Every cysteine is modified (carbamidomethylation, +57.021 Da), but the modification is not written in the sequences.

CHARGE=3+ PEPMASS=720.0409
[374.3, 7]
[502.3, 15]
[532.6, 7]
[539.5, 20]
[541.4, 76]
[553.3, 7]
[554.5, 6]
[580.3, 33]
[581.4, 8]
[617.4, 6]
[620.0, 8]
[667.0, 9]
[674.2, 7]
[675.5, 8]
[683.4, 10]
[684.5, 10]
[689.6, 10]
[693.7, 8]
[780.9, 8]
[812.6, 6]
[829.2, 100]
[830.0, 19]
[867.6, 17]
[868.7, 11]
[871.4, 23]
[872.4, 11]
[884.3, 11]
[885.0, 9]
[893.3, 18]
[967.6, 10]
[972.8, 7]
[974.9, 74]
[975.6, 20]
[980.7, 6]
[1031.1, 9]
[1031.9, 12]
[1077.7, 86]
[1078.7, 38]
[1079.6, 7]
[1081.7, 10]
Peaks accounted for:
812.6  y6
980.7  y8
1077.7  y9
539.5  y9^2
780.9  y13^2
829.2  y14^2
553.3  y14^3
893.3  y15^2
974.9  y16^2
1031.1  y17^2
374.3  b3
502.3  b4
1081.7  b9
541.4  b9^2
674.2  b12^2
532.6  b9-H2O^2
1078.7  y9+i
Top hit: PLYQPPRNDPPATEFFIR
Assignment confidence: 90%
Lower-ranked matches: none found
Modified residues: none; Calculated monoisotopic mass: 2157.1007 Da; Explained intensity: 64%; Observed mass: 2157.101 Da; Stretches of unproven order: P6-D9, P11-A12, T13-R18

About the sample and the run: Species: Arabidopsis thaliana. Proteins were subjected to digestion with trypsin. Mass spectrometer: LTQ Orbitrap Velos. Low-resolution MS/MS; allow 0.5 m/z on fragment masses.